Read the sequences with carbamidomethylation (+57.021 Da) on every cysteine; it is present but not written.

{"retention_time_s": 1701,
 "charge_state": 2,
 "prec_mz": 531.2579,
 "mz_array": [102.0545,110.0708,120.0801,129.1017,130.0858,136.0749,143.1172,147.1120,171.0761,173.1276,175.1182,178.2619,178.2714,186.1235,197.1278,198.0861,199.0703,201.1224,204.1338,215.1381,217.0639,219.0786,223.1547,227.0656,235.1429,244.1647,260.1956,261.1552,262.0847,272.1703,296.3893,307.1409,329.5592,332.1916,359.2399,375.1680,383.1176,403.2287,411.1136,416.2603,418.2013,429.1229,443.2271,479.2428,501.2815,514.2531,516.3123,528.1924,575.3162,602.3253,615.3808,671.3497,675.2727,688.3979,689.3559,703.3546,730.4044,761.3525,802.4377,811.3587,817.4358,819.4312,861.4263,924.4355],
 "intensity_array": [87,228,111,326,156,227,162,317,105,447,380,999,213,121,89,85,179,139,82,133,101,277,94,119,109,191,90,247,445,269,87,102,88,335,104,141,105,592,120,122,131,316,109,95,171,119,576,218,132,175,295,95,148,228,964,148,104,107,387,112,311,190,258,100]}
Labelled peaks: 102.0545 (a1), 129.1017 (y1-H2O), 130.0858 (y1-NH3), 147.1120 (y1), 186.1235 (y2-H2O), 204.1338 (y2), 227.0656 (b2-H2O), 261.1552 (y3), 332.1916 (y4), 403.2287 (y5), 429.1229 (b4-H2O), 516.3123 (y6), 528.1924 (b5-H2O), 615.3808 (y7), 730.4044 (y8), 817.4358 (y9)
Sequence: EDSDVLAAGGK
Conf.: firm
Runners-up: none
Modified residues: none | Molecular formula: C43H72N12O19 | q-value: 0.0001 | Neutral mass: 1060.501 Da | Residues the ladder does not order: E1-D2

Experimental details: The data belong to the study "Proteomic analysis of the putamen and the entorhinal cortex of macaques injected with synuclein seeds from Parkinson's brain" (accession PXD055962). Putamen and entorhinal cortex patches lysed in RIPA; 5 µg protein short SDS-PAGE, in-gel trypsin digestion, peptide extraction; label-free LC-MS/MS on Orbitrap Fusion Lumos. Sample details: organism: Papio (baboon). Peptides were produced with trypsin as the protease. Fragmentation: HCD; instrument: Orbitrap Fusion Lumos.